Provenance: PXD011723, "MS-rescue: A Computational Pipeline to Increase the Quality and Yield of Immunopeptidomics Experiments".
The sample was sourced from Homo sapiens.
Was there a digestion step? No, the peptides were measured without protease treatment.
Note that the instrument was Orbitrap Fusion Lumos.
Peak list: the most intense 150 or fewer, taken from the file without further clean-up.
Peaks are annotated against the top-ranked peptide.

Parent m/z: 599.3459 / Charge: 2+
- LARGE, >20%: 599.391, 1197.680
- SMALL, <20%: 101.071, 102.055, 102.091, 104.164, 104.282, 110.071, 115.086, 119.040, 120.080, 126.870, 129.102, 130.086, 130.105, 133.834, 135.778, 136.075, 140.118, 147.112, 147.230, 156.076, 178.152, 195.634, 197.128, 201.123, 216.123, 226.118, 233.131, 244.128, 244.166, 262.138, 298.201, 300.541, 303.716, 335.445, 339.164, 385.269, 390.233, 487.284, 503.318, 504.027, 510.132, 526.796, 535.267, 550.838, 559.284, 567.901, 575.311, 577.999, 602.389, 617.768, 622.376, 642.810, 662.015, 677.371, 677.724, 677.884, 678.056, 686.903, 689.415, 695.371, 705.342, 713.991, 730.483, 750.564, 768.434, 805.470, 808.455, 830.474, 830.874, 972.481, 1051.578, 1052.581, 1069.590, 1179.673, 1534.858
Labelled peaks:
- 147.112: y1 +K
- 262.138: y2 +D
- 390.233: y3 +K
- 503.318: y4 +L
- 602.389: y5 +V
- 730.483: y6 +K
- 487.284: y8²⁺ +NE
- 339.164: b3 +[-17.0265]-QLN
- 695.371: b6 +EKV
- 808.455: b7 +L
- 1051.578: b9 +KD
- 129.102: y1-H2O
- 130.086: y1-NH3
- 244.128: y2-H2O
- 197.128: a2
- 1197.680: precursor
- 101.071: imm. Q
- 102.055: imm. E
- 130.105: y1-H2O 13C
- 1052.581: b9 13C
Top candidate: [-17.0265]-QLNEKVLKDK
Match confidence: fairly confident
Other contenders: none in contention
Modifications: cyclisation to pyroglutamate on the N-terminus | Chemical formula: C53H92N14O17 | Theoretical neutral mass: 1196.6765 Da | Cleavages seen: 8 of 9 | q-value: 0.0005 | Source protein: WW domain-binding protein 11 (WBP11, Q9Y2W2) | Residues: 72-81 | Precursor neutral mass: 1196.677 Da